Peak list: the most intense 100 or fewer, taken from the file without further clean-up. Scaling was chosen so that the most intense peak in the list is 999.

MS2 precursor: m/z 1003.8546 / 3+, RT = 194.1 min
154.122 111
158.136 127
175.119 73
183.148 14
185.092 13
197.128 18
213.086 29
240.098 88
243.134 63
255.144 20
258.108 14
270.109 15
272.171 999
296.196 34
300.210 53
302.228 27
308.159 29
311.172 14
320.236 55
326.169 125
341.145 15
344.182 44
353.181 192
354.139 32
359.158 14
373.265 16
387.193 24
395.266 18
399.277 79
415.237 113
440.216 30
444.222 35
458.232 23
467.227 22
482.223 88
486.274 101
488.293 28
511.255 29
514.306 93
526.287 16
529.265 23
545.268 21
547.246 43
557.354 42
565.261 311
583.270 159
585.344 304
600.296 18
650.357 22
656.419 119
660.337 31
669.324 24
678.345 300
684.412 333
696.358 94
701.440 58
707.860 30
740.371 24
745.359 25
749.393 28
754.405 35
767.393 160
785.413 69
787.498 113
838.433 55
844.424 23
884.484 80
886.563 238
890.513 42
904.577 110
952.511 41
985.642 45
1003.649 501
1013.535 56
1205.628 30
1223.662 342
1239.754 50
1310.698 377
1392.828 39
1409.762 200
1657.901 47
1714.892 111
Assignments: 175.119 y1+, 272.171 y2+, 387.193 y3+, 444.222 y4+, 785.413 y7+, 884.484 y8+, 1013.535 y9+, 1223.662 y11+, 1310.698 y12+, 1409.762 y13+, 1657.901 y15+, 1714.892 y16+, 240.098 b2+, 353.181 b3+, 482.223 b4+, 583.270 b5+, 696.358 b6+, 767.393 b7+, 838.433 b8+, 255.144 y2-NH3+, 1205.628 y24-NH3++, 565.261 b5-H2O+, 678.345 b6-H2O+, 749.393 b7-H2O+, 185.092 int(SP), 213.086 int(DP), 243.134 int(LE), 270.109 int(GDP), 326.169 int(LET-H2O), 344.182 int(LET), 359.158 int(AGTE)
Proposed peptide: [-17.0265]-QQLETLAAGTEVAGTFVSPLEVEVLGDPR [0.99]
Modifications: cyclisation to pyroglutamate on the N-terminus | Calculated mass: 3008.5342 Da | Protein match: RNA-binding S4 domain-containing protein (CHLRE_02g095121v5, A0A2K3E1S1) | Location: 327-355

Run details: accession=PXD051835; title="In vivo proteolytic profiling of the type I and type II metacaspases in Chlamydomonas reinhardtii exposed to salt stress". The sample is from Chlamydomonas reinhardtii. Protease used: trypsin. Measured on Q Exactive HF.